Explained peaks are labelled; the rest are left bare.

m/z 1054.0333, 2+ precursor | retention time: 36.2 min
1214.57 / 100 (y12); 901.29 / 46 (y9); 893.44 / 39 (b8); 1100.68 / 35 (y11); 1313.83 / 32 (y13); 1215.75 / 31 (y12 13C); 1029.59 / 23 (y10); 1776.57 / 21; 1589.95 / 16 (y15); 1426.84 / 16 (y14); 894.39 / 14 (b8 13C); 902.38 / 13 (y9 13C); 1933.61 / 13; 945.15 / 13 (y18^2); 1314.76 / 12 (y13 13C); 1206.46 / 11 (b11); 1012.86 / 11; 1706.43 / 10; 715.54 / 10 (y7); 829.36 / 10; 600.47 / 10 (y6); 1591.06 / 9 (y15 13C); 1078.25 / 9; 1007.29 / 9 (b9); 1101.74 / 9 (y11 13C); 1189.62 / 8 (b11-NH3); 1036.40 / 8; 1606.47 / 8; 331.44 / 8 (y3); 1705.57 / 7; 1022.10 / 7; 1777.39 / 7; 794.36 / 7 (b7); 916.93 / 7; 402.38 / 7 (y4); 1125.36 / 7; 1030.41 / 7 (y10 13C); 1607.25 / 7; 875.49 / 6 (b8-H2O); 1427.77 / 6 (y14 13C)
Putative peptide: AM[Oxidation]LGEYLVNAQGEDVVAGVR
Probability correct: 99%
Formula: C90H147N25O31S; Theoretical neutral mass: 2106.0416 Da; Precursor mass error: +5.0 ppm; Explained intensity: 79%; Bond coverage: 12 of 19; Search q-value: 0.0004; Source protein: Pyruvate, phosphate dikinase (ppdK, A0A136WJ78); Neutral mass: 2106.052 Da

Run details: Organisms in this study: Acetobacterium wieringae and Anaerotignum neopropionicum DSM 3847. The study asks how a synthetic co-culture of the carboxydotrophic acetogen Acetobacterium wieringae strain JM and the propionigenic Anaerotignum neopropionicum converts carbon monoxide into propionate. Co-cultures grown on CO with acetate were sampled for proteomics at the acetogenic phase (day 4) and at later propionigenic phases (days 11 and 15); gel lanes were cut into slices and measured separately. Recorded for this sample: strain: Acetobacterium wieringae strain JM + Anaerotignum neopropionicum DSM 3847; material: cell pellet; treatment: carbon monoxide with 20 mM acetate; medium: basal medium with 1 mM formate, 0.1 g/L yeast extract, 20 mM acetate, CO/N2/CO2 (50:30:20) headspace; time: day 15; extract: SDS lysate, in-gel trypsin digest; fraction: gel slice 1. The digest was prepared with trypsin. The peptide ions were fragmented by CID; the mass spectrometer was LTQ Orbitrap. Fragments were measured at unit resolution, so match them within 0.5 m/z.